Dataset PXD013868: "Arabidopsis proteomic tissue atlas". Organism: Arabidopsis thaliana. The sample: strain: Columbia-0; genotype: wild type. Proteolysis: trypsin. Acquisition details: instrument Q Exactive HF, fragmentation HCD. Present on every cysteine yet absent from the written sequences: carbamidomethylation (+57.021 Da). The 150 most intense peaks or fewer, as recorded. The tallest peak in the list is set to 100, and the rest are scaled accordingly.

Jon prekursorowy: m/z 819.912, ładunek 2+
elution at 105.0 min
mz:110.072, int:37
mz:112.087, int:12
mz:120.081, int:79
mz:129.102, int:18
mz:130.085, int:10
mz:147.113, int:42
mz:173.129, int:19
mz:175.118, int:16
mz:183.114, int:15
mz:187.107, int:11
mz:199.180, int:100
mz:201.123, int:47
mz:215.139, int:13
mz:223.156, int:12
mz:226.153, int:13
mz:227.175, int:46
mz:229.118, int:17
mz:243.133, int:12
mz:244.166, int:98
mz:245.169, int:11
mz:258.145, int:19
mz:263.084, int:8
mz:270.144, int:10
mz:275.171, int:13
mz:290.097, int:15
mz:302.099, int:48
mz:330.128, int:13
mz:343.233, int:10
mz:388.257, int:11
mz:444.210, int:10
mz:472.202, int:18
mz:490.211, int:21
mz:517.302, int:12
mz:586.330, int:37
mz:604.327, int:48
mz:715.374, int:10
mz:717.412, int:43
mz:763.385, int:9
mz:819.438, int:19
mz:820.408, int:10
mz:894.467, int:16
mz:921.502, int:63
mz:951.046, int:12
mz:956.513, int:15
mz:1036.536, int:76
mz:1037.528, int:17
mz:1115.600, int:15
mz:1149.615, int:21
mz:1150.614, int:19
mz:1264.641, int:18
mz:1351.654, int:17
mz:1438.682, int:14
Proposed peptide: ISSSDLDGFLSELQK, 99%
Modified residues: none
Chemical formula: C71H115N17O27
Theoretical neutral mass: 1637.8148 Da
Matched intensity: 57%
Bonds covered: 13 of 14
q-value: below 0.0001
Residues whose order the peaks leave open: G8-F9
What each peak is:
Imm-F: 120.081
y1-18: 129.102
y1-17: 130.085
y1: 147.113
a2: 173.129
b2-18: 183.114
b2: 201.123
int EL-28: 215.139
int DL: 229.118
int EL: 243.133
y2-17: 258.145
b3-18: 270.144
y2: 275.171
int SSD: 290.097
y3: 388.257
b5-18: 472.202
b5: 490.211
y4: 517.302
y5-18: 586.330
y5: 604.327
y6: 717.412
y14^2: 763.385
y8: 921.502
y9: 1036.536
y10: 1149.615
y10 isotope: 1150.614
y11: 1264.641
y12: 1351.654
y13: 1438.682